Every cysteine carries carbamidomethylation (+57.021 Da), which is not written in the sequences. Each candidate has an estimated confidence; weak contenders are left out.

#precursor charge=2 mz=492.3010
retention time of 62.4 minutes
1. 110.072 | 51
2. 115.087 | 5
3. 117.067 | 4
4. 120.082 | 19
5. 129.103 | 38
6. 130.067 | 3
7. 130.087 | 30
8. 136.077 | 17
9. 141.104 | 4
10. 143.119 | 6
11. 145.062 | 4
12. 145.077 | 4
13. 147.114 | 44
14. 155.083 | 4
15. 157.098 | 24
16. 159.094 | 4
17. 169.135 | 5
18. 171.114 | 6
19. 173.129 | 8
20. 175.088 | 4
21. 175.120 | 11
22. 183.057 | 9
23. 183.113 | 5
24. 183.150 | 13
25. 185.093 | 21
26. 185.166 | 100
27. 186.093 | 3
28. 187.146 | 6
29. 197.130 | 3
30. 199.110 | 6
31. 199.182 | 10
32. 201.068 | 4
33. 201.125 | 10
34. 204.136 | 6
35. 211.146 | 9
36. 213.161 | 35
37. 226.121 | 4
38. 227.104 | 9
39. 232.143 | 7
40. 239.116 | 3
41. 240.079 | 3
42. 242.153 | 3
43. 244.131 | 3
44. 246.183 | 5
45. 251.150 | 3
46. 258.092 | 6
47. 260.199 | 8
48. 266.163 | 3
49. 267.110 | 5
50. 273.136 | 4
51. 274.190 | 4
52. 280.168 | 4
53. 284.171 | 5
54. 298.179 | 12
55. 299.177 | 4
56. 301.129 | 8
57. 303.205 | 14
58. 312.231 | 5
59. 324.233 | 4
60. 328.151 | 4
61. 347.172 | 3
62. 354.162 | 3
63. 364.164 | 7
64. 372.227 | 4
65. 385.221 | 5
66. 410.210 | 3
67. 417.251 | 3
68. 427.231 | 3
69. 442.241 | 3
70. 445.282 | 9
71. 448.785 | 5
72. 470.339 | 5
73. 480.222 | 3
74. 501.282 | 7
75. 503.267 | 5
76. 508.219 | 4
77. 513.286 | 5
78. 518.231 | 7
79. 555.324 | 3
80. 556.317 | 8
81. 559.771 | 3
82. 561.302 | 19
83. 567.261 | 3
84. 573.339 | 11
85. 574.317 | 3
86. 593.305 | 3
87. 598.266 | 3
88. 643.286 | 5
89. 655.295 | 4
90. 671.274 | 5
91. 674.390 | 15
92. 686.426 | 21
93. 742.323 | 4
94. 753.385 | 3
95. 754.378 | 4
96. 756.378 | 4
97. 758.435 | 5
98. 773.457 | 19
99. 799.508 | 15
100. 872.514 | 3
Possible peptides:
  SPLLQGGALK (confidence 99%)
Formula: C44H78N12O13
Precursor mass error: +6.4 ppm
Bonds covered: 7 of 9
From protein: TATA-binding protein interacting (TIP20) domain-containing protein (A0A8R2GDZ6)
Location: 758-767
Stretches of unproven order: G6-A8
Assigned peaks:
129.103 → y1-H2O
130.087 → y1-NH3
147.114 → y1
157.098 → a2
185.093 → b2
242.153 → int(GAL)
260.199 → y2
280.168 → b3-H2O
298.179 → b3
324.233 → int(PLL)
445.282 → y5
448.785 → y9²⁺
556.317 → y6-NH3
573.339 → y6
686.426 → y7
799.508 → y8

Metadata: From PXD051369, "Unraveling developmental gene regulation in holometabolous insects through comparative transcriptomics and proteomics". Origin (species): Bombyx mori. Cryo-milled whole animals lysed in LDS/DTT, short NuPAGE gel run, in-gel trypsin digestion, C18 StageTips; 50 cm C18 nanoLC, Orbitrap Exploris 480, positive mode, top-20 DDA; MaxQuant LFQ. Proteolytic enzyme: trypsin. How were the spectra acquired? On Orbitrap Exploris 480, using HCD.